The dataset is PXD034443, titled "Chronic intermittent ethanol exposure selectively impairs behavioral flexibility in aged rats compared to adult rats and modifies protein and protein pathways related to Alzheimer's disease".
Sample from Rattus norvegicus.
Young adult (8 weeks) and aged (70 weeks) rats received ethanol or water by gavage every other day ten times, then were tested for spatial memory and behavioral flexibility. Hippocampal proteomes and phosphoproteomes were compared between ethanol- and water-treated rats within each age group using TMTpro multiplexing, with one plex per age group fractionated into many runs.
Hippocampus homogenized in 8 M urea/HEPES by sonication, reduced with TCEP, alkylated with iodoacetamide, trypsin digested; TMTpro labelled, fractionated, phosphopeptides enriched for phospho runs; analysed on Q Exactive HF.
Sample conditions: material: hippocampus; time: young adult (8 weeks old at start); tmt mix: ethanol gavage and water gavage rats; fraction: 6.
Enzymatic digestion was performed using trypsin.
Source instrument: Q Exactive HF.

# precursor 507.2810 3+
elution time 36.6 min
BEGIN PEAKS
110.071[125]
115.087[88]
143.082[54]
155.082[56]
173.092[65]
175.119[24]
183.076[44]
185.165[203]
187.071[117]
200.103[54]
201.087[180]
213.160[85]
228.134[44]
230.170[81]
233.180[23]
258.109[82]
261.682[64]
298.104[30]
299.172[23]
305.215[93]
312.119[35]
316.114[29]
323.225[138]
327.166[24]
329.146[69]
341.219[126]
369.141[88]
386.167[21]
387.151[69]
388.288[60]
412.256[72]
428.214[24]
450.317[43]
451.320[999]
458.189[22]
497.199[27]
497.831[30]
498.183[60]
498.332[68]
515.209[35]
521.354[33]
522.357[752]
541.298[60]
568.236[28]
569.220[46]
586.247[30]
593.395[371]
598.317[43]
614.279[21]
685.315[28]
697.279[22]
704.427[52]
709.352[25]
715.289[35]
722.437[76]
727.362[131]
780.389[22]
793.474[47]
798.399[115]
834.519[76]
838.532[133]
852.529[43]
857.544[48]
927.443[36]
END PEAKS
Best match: IVQAEGEAEAAK(tmtpro)
Match confidence: 99%
Formula: C59[13C]7H111N15[15N]2O23; Calculated monoisotopic mass: 1518.8214 Da; Precursor error: -0.2 ppm; Matched intensity: 75%; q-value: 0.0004; From protein: Prohibitin-2 (Phb2, Q5XIH7); Residues: 225-236; Protein's organism: Rattus norvegicus; Precursor neutral mass: 1518.821 Da; Order taken from the database: I1-V2
What each peak is: internal AA-CO (115.087), internal AA (143.082), internal AE-CO (173.092), internal AE-H2O (183.076), a2 (185.165), internal EG (187.071), internal QA (200.103), internal AE (201.087), b2 (213.160), internal VQ (228.134), internal AEG (258.109), y2++ (261.682), internal EGE-H2O (298.104), internal VQA (299.172), cleaved tag (305.215), internal EGE (316.114), internal QAE (329.146), b3 (341.219), internal QAEG (386.167), internal AEGE (387.151), b4 (412.256), internal VQAE (428.214), y1 (451.320), y2 (522.357), b5 (541.298), y3 (593.395), b6 (598.317), y4-H2O (704.427), b7-H2O (709.352), y4 (722.437), b7 (727.362), b8-H2O (780.389), y5 (793.474), b8 (798.399), b9 (927.443)